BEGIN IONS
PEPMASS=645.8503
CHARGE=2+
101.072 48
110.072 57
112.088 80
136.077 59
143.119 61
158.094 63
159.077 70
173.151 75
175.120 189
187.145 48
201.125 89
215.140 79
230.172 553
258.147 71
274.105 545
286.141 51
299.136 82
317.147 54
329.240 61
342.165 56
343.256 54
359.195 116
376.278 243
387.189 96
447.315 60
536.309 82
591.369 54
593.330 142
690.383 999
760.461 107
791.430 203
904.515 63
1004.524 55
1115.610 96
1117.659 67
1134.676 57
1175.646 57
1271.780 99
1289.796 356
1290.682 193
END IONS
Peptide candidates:
1. TGDILTPGC(cam)K(tmt) (99%)
Modified residues: carbamidomethylation on C9 and a TMT 6/10/11-plex tag on K10
Molecular formula: C52[13C]4H96N13[15N]O18S
Explained intensity: 61%
Backbone bonds with an ion: 8 of 9
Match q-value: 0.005
From protein: 3-isopropylmalate dehydrogenase (leuB3, Q0K8H0)
Protein positions: 331-340
Protein's organism: Cupriavidus necator
Neutral mass: 1289.686 Da
Order taken from the database: T1-G2
Fragment annotation:
m/z 690.383: y4
m/z 230.172: tag ion
m/z 274.105: b3
m/z 376.278: y1
m/z 791.430: y5
m/z 593.330: y3
m/z 359.195: a4
m/z 1115.610: y8-NH3
m/z 387.189: b4
m/z 536.309: y2
m/z 215.140: LT internal
m/z 159.077: b2
m/z 904.515: y6
m/z 286.141: GDI internal
m/z 187.145: LT-CO internal

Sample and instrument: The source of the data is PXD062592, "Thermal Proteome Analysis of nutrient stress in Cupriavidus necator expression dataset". Sample origin: Cupriavidus necator H16. Experimental condition: strain: H16; material: cells. Proteins were proteolysed with trypsin. Instrument for these spectra: Q Exactive. The peak lists were processed by MaxQuant, which moves fragments of known charge to their 1+ m/z.